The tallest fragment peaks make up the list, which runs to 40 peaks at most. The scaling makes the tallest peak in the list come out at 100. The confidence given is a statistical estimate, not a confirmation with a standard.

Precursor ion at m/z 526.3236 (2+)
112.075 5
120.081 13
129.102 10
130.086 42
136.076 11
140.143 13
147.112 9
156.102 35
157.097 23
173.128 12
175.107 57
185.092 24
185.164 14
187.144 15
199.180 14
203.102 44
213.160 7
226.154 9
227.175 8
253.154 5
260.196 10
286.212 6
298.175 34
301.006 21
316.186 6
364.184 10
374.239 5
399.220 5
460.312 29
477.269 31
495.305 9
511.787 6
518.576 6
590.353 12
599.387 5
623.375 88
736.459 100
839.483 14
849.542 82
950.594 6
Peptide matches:
  TTILYK(+72.02)LK, probable, 90%
Modifications: lactylation on K6
Molecular formula: C50H86N10O14
Precursor mass error: +0.1 ppm
Explained intensity: 73%
Backbone bonds with an ion: 7 of 7
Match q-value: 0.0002
Measured neutral mass: 1050.633 Da
Residues the ladder does not order: none
Peak labels:
- y5, 736.459
- y4, 623.375
- y6, 849.542
- a2, 175.107
- b2, 203.102
- y1-17, 130.086
- b3-18, 298.175
- internal-LYK(+72.02), 477.269
- y3, 460.312
- b2-18, 185.092
- internal-IL-28, 199.180
- internal-ILYK(+72.02), 590.353
- imm(Y), 136.076
- internal-YK(+72.02), 364.184
- y2, 260.196
- y1-18, 129.102
- y1, 147.112
- internal-IL, 227.175
- y7, 950.594
- b3, 316.186

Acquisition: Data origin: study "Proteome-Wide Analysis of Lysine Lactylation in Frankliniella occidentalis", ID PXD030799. This sample is of Frankliniella sp. BIOUG14947-G11 origin. Experimental condition: material: whole insect; extract: anti-lactyllysine immunoaffinity enrichment. The peptides result from digestion with trypsin. Setup: Q Exactive HF, HCD.